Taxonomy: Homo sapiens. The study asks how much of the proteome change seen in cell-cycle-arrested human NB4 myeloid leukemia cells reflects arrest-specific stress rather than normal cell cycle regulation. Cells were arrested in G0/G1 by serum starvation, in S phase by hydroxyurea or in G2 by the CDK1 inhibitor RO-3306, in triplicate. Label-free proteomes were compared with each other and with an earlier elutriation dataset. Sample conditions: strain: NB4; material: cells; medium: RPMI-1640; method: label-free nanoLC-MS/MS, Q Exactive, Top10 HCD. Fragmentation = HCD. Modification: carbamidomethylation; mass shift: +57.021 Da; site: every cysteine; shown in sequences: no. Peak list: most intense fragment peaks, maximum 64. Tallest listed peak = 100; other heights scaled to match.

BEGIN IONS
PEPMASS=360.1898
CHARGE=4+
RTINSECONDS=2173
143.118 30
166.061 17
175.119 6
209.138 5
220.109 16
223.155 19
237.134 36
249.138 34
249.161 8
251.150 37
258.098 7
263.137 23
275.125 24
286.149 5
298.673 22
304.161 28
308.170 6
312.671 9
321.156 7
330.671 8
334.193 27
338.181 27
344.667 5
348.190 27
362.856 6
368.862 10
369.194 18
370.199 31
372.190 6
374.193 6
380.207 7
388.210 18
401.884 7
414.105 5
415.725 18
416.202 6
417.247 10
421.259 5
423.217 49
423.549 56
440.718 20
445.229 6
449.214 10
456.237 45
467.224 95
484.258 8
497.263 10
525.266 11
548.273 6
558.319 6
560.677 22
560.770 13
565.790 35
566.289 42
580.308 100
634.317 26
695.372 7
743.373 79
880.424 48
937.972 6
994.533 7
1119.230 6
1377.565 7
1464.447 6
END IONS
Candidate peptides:
  AVHHLHYIERY [0.99]
Modified residues: none; Calculated monoisotopic mass: 1436.7313 Da; Share of listed intensity explained: 68%; Bond coverage: 9 of 10; Protein match: Small ribosomal subunit protein uS5m (MRPS5, P82675); Protein positions: 275-285; Observed mass: 1436.730 Da; Residues whose order the peaks leave open: R10-Y11
Peak identities: 143.118 (a2+), 209.138 (internal VH-CO), 223.155 (internal HL-CO), 237.134 (internal VH), 251.150 (internal HL), 275.125 (internal HH), 286.149 (internal ER), 308.170 (b3+), 321.156 (y2-NH3+), 338.181 (y2+), 348.190 (b6++), 372.190 (y5++), 374.193 (internal VHH), 388.210 (internal HHL), 423.217 (y9+++), 423.549 (y9+++ M+1), 440.718 (y6++), 445.229 (b4+), 449.214 (y3-H2O+), 456.237 (y10+++), 467.224 (y3+), 497.263 (y7++), 525.266 (internal HHLH), 558.319 (b5+), 565.790 (y8++), 566.289 (y8++ M+1), 580.308 (y4+), 634.317 (y9++), 695.372 (b6+), 743.373 (y5+), 880.424 (y6+)